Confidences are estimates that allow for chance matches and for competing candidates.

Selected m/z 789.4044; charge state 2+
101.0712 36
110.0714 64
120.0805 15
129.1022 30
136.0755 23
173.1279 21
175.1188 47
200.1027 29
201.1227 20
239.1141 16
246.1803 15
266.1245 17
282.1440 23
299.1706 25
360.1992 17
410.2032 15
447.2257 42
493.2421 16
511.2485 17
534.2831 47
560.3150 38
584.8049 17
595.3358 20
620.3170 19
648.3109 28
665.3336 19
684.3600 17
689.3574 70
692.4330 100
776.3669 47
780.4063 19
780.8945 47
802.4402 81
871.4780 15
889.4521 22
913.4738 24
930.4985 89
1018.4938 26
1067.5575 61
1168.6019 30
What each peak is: immonium Q (101.07) | immonium H (110.07) | int. IS-CO (173.13) | y1 (175.12) | int. AQ (200.10) | int. IS (201.12) | int. TH (239.11) | int. HQ (266.12) | b3 (282.14) | int. VAQ (299.17) | y3 (360.20) | b4 (410.20) | y4 (447.23) | b5-H2O (493.24) | b5 (511.25) | y9 2+ (534.28) | y5 (560.32) | y10 2+ (584.80) | a6 (620.32) | b6 (648.31) | y12 2+ (684.36) | y6 (689.36) | b7 (776.37) | precursor-H2O 2+ (780.41) | precursor-NH3 2+ (780.89) | y7 (802.44) | b8 (889.45) | y8-NH3 (913.47) | y8 (930.50) | b9 (1018.49) | y9 (1067.56) | y10 (1168.60)
Match: (pyro)-QVAQTHQIEISGQR
Probability: 99%
Chemical formula: C66H108N22O23 | Calculated mass: 1576.7958 Da | Matched intensity: 82% | Bonds covered: 11 of 13 | Protein: Replication factor C subunit 3 (RfC38, Q7KLW6) | Location: 153-166 | Neutral mass: 1576.794 Da | Order not fixed by the main ion series: Q1-V2, G12-Q13

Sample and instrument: The sample was obtained from Drosophila melanogaster. Digestion was done with trypsin. Fragmentation: HCD; instrument: Q Exactive.